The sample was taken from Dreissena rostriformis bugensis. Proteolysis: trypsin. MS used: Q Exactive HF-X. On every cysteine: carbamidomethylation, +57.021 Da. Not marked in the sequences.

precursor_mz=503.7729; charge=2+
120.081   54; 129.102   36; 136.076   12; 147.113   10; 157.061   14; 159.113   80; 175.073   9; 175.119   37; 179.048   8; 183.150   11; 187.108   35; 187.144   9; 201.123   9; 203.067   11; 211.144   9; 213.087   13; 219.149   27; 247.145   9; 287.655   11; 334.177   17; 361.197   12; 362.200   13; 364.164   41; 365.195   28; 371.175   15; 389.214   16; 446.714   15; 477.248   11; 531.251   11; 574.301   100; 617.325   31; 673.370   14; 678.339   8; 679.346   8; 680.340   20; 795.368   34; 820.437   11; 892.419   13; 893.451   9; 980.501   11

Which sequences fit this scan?
SVFVPLCGK
How sure: 99%
Other candidates: none found

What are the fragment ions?
120.081 = immonium F | 129.102 = y(1)-H2O | 147.113 = y(1) | 159.113 = a(2) | 183.150 = int. PL-CO | 187.108 = b(2) | 211.144 = int. PL | 219.149 = int. VF-CO | 247.145 = int. VF | 287.655 = y(5)++ | 334.177 = b(3) | 364.164 = y(3) | 371.175 = int. PLC | 477.248 = y(4) | 574.301 = y(5) | 673.370 = y(6) | 820.437 = y(7)

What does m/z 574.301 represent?
m/z 574.301: y(5), the last 5 residues (PLCGK), charge 1+.